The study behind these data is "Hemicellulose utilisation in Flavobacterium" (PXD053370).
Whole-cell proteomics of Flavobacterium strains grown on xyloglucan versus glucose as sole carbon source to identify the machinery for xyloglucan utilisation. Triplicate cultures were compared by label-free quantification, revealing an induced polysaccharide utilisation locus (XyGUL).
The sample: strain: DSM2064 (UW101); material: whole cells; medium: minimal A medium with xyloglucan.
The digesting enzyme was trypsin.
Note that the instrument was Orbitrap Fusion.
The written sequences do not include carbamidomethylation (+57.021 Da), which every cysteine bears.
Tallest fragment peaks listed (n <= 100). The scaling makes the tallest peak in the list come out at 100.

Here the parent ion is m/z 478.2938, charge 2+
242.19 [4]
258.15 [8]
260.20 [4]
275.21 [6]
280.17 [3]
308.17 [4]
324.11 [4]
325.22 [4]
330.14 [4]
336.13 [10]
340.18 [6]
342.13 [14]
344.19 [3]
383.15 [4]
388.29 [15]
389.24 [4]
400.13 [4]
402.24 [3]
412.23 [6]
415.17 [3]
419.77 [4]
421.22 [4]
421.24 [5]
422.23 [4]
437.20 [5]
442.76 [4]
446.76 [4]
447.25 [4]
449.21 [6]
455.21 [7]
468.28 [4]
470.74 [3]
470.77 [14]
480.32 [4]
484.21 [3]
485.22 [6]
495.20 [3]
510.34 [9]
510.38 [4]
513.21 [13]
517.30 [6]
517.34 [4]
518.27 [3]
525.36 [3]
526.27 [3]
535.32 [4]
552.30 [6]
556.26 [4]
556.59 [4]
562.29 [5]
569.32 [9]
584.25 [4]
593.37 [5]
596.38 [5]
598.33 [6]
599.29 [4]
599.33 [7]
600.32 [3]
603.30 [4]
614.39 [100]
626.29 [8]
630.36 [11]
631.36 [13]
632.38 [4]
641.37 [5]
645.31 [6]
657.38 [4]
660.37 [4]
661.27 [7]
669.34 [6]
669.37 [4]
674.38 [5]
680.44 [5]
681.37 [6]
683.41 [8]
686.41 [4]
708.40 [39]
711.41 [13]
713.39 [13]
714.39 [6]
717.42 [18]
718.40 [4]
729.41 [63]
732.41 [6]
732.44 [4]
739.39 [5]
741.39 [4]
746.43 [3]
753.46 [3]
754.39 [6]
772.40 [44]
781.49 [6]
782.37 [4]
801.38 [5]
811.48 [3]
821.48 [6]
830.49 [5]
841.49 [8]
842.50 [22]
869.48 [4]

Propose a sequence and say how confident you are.
LLDPELKK (prob. 0.95)

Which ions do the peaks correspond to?
614.39 (y5); 729.41 (y6); 842.50 (y7); 388.29 (y3); 342.13 (internal-DPE); 711.41 (y6-H2O); 455.21 (internal-LDPE); 275.21 (y2); 340.18 (internal-PEL); 681.37 (b6); 421.24 (b4-H2O); 596.38 (y5-H2O); 517.34 (y4); 468.28 (internal-PELK)

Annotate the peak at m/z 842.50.
Ion: y7. m/z: 842.50. Corresponds to the last 7 residues (LDPELKK), charge 1+.